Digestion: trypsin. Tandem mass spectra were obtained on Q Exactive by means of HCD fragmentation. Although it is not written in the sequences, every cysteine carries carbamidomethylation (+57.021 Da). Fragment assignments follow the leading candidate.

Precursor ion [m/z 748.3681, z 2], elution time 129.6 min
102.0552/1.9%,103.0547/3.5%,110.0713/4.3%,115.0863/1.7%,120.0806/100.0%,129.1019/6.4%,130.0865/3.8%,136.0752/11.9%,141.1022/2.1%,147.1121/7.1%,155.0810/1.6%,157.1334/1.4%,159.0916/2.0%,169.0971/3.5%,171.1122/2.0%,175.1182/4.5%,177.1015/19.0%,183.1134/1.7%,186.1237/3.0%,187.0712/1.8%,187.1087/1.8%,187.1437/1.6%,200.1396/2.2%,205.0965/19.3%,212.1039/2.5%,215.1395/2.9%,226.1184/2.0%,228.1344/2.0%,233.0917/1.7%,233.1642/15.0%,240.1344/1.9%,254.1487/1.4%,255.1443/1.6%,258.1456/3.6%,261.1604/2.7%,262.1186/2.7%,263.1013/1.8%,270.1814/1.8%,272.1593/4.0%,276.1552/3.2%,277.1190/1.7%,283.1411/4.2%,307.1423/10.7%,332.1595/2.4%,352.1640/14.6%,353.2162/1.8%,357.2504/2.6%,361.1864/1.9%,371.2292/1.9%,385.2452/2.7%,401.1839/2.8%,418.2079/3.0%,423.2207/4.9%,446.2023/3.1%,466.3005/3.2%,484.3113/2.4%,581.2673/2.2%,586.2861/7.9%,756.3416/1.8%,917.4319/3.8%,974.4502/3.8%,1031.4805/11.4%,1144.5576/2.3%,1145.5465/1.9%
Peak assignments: {"147.1121": "y1+ +K", "276.1552": "y2+ +E", "423.2207": "y3+ +F", "586.2861": "y4+ +Y", "917.4319": "y7+ +PAY", "974.4502": "y8+ +G", "1031.4805": "y9+ +G", "1144.5576": "y10+ +I", "205.0965": "b2+ +GF", "352.1640": "b3+ +F", "129.1019": "y1-H2O+", "130.0865": "y1-NH3+", "258.1456": "y2-H2O+", "177.1015": "a2+", "141.1022": "internal-PA-CO", "155.0810": "internal-GP", "169.0971": "internal-PA", "171.1122": "internal-IG", "212.1039": "internal-GGP", "226.1184": "internal-GPA", "228.1344": "internal-IGG", "233.1642": "internal-FI-CO", "261.1604": "internal-FI", "277.1190": "internal-FE", "283.1411": "internal-GGPA", "332.1595": "internal-PAY", "102.0552": "E immonium", "120.0806": "F immonium", "136.0752": "Y immonium"}
Best match: GFFIGGPAYYFEK (very strong, 99%)
Formula: C76H98N14O18; Calculated mass: 1494.7184 Da; Precursor error: +2.2 ppm; Bonds covered: 9 of 12; Observed mass: 1494.722 Da